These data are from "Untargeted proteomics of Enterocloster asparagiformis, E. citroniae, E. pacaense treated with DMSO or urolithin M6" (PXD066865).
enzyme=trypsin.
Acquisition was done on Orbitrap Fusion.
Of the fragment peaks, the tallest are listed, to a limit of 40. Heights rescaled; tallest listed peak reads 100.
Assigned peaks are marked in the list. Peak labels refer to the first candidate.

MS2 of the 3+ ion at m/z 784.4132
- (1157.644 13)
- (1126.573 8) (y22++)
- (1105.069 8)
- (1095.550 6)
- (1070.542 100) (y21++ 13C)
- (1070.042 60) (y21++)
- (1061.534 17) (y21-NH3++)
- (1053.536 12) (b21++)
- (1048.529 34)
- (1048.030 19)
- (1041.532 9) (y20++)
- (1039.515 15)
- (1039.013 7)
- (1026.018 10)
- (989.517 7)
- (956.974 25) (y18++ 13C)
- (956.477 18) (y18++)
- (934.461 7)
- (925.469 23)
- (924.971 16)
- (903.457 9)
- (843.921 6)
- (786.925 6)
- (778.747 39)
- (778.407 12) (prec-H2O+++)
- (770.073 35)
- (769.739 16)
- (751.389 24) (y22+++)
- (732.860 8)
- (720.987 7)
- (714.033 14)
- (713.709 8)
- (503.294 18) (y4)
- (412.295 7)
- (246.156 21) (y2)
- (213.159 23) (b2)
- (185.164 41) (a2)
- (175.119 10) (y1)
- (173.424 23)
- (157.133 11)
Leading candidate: VLGGLGTAIISTNQGVITDKEAR and a calcium ion in place of two protons (+37.947 Da), position not fixed by the fragments
Chance of being right: 40%